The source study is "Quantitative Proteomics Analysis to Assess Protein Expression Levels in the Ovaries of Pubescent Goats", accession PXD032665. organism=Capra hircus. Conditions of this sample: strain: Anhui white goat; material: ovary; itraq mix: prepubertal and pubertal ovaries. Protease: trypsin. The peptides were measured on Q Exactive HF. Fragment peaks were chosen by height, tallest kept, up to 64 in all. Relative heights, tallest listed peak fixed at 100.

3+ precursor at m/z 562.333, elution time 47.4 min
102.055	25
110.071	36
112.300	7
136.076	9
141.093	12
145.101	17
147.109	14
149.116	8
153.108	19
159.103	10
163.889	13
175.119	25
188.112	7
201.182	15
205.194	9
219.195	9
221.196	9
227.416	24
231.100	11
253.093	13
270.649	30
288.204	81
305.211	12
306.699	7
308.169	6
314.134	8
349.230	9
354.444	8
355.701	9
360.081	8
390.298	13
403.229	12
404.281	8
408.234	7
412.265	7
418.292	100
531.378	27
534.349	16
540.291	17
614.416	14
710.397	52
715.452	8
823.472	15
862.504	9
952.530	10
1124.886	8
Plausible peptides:
* (itraq8)-ILTTEIGLHDLR	0.99
Modified residues: an iTRAQ 8-plex tag on the N-terminus
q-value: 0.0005
Residues whose order the peaks leave open: G7-L8
Fragment annotation:
102.055  immonium E
110.071  immonium H
175.119  y1
253.093  internal HD
270.649  y4^2
288.204  y2
305.211  whole tag
355.701  y6^2
390.298  a1
403.229  y3
418.292  b1
531.378  b2
540.291  y4
614.416  b3-H2O
710.397  y6
715.452  b4-H2O
823.472  y7
862.504  b5
952.530  y8